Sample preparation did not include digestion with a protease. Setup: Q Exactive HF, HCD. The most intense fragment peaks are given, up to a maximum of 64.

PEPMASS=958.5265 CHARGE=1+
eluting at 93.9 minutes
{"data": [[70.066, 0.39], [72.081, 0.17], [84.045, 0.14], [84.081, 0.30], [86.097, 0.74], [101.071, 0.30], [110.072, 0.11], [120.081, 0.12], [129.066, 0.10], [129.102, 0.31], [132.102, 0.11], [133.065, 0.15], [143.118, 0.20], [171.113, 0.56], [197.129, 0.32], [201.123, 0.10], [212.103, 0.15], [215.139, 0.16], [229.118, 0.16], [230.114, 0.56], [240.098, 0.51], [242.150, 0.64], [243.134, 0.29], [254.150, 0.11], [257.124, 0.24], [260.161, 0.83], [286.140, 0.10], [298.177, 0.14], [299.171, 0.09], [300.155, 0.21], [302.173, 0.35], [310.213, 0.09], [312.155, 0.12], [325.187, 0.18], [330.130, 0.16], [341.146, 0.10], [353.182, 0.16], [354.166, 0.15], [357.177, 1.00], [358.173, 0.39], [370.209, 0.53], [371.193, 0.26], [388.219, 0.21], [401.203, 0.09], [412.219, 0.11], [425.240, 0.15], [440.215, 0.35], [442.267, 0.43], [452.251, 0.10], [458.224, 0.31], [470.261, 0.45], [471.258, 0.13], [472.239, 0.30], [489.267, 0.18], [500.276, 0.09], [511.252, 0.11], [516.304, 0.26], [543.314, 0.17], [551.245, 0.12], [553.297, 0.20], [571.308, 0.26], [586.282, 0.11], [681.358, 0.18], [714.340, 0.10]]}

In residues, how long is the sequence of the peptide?
Its length is 9 residues.

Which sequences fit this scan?
GLADITQQL (near certain, 99%)

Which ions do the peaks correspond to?
84.045	Imm-Q-NH3
86.097	Imm-L/I
101.071	Imm-Q
132.102	y1
143.118	a2
171.113	b2
242.150	b3
260.161	y2
300.155	int LAD
357.177	b4
358.173	int TQQ
370.209	y3-H2O
388.219	y3
401.203	int ADIT
442.267	a5
452.251	b5-H2O
458.224	int DITQ
470.261	b5
471.258	y4-H2O
472.239	y4-NH3
489.267	y4
543.314	a6
553.297	b6-H2O
571.308	b6
681.358	b7-H2O

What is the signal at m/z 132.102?
The peak at m/z 132.102 comes from y1, that is, the last residue (L), charge 1+.

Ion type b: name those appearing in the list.
b2, b3, b4, b5 and b6.